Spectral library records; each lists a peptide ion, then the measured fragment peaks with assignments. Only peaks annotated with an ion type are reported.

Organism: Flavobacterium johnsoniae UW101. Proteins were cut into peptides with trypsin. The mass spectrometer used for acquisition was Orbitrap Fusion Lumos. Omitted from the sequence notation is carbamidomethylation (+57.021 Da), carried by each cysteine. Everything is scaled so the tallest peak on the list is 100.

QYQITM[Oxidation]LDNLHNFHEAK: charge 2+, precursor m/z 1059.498
218.15, 12 = y2 / 264.13, 40 = a2 / 267.11, 18 = internal HE / 274.12, 37 = b2-H2O / 275.10, 35 = b2-NH3 / 285.13, 12 = internal FH / 292.13, 50 = b2 / 329.18, 23 = y3-H2O
338.14, 8 = internal HEA / 347.19, 13 = y3 / 399.18, 11 = internal HNF / 402.18, 50 = b3-H2O / 403.16, 100 = b3-NH3 / 414.18, 8 = internal FHE / 420.19, 75 = b3 / 484.25, 35 = y4
515.26, 17 = b4-H2O / 516.25, 12 = b4-NH3 / 528.22, 14 = internal NFHE / 533.27, 8 = b4 / 536.23, 8 = internal HNFH / 617.29, 14 = b5-NH3 / 631.32, 25 = y5 / 728.33, 10 = y6-NH3
745.36, 38 = y6 / 864.41, 11 = y7-H2O / 882.42, 40 = y7 / 995.50, 12 = y8 / 1092.52, 13 = y9-NH3 / 1109.54, 27 = y9 / 1224.57, 28 = y10 / 1337.65, 26 = y11
1420.68, 22 = y12-CH4SO / 1487.69, 7 = b12 / 1521.73, 35 = y13-CH4SO / 1585.74, 11 = y13 / 1634.82, 13 = y14-CH4SO
Match confidence: very strong, 99%